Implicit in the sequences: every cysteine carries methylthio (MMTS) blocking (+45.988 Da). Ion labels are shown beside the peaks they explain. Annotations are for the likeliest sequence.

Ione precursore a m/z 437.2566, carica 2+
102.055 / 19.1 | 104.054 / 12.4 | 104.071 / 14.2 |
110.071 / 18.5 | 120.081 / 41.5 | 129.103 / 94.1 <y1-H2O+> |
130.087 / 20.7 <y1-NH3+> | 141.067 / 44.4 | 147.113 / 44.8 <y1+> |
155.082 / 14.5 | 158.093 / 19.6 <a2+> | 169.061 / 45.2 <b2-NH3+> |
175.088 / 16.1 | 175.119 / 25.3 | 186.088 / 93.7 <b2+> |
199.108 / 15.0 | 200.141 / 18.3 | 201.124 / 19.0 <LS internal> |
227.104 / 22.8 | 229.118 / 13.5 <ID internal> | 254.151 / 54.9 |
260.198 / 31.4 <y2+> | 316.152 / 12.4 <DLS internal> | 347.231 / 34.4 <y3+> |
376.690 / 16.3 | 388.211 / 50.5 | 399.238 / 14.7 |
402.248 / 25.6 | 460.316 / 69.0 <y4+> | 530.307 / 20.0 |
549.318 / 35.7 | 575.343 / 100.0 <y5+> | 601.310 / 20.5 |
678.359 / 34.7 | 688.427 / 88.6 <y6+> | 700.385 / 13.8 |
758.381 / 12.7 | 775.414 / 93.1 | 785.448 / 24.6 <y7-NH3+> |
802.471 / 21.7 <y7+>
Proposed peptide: ANIDLSLK, 0.99
Molecular formula: C38H68N10O13; Matched intensity: 53%; Cleavages seen: 7 of 7; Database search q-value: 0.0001; From protein: MIOREX complex component 12 (MRX12, P47084); Location: 417-424; Order not fixed by the main ion series: none

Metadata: Material from Saccharomyces cerevisiae was analysed. Conditions of this sample: material: mitochondria; method: Orbitrap Exploris 480, DDA positive mode. Enzyme: trypsin.